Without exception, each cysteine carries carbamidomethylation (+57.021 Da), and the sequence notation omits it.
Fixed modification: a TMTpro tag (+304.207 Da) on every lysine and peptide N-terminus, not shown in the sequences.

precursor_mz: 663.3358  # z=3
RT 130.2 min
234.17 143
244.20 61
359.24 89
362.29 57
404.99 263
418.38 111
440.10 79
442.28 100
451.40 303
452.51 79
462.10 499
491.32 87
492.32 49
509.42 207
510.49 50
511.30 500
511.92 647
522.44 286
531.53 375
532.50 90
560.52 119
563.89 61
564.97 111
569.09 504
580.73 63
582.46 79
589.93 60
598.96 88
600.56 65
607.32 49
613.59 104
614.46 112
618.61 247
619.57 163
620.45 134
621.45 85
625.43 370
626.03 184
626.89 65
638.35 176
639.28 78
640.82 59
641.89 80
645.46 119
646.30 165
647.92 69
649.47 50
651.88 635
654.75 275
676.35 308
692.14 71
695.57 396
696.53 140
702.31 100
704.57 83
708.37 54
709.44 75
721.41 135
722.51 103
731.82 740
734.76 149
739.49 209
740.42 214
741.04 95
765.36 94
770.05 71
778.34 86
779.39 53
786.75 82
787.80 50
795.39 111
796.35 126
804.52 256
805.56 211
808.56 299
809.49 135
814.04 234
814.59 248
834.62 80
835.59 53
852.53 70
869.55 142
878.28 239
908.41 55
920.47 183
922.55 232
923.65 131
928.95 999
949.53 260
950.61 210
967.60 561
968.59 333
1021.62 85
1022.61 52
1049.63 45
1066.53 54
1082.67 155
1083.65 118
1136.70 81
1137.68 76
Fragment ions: y2 at 234.17, y3 at 362.29, y4 at 509.42, y5 at 638.35, y6 at 739.49, y7 at 852.53, y8 at 967.60, y9 at 1066.53, b4 at 695.57, b5 at 808.56, b6 at 922.55, b6^2 at 462.10, b7 at 1021.62, b7^2 at 511.30, b8 at 1136.70, b8^2 at 569.09, b9^2 at 625.43, b10^2 at 676.35, b11^2 at 740.42, b12^2 at 814.04, b13^2 at 878.28, b14^2 at 928.95, y4-H2O at 491.32, y6-H2O at 721.41, y9-NH3 at 1049.63, b11-H2O^2 at 731.82, y4 isotope at 510.49, y5 isotope at 639.28, b4 isotope at 696.53, b5 isotope at 809.49, b6 isotope at 923.65, y8 isotope at 968.59, b7 isotope at 1022.61
Best candidate: FDGALNVDLTEFQTN (confidence 0.99)
Modified residues: only the fixed ones; Calculated monoisotopic mass: 1986.9859 Da; Precursor mass error: -0.2 ppm; Intensity explained: 48%; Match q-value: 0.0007; Observed mass: 1986.986 Da; Cleavage: one end was not made by the enzyme; Order not shown by the fragments: F1-A4

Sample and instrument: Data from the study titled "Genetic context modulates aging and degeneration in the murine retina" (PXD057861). The sample was sourced from Mus musculus. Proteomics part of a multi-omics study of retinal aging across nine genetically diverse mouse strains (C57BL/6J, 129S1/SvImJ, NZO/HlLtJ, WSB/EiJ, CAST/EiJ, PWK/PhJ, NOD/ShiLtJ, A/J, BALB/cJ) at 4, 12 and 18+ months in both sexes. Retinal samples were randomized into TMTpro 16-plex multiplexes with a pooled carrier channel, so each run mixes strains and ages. Sample conditions: material: retina; mixed conditions: nine mouse strains at 4, 12 and 18 months, both sexes, plus pooled carrier channel. For digestion, trypsin was used. Fragmentation: CID; instrument: Orbitrap Eclipse. The fragment scans are low resolution (about ±0.5 m/z).